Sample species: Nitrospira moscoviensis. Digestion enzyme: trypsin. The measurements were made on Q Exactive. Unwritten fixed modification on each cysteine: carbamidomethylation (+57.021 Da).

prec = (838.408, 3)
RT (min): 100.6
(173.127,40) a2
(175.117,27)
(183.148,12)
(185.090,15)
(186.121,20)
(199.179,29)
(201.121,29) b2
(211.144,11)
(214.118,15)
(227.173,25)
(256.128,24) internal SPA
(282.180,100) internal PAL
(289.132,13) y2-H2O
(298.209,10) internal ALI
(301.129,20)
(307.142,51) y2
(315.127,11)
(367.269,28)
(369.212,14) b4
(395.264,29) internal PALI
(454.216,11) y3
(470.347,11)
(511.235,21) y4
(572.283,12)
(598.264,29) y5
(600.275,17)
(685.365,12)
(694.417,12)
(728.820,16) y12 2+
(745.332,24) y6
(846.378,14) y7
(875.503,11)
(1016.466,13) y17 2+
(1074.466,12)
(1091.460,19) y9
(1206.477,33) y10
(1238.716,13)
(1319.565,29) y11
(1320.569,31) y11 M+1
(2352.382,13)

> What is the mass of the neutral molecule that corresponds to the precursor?
That works out to 2512.202 Da: (m/z − 1.00728) × 3.

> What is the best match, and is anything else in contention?
ISPALIIADYHLDNMTFSGFCK [firm, 99%]

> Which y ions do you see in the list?
y2, y3, y4, y5, y6, y7, y9, y10, y11, y12 and y17.

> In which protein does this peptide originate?
Putative Response regulator, CheY like (Modular protein) (NITMOv2_2469, A0A0K2GE55), residues 45 to 66.

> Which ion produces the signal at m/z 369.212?
Peak m/z 369.212 -> b4: the first 4 residues (ISPA), charge 1+.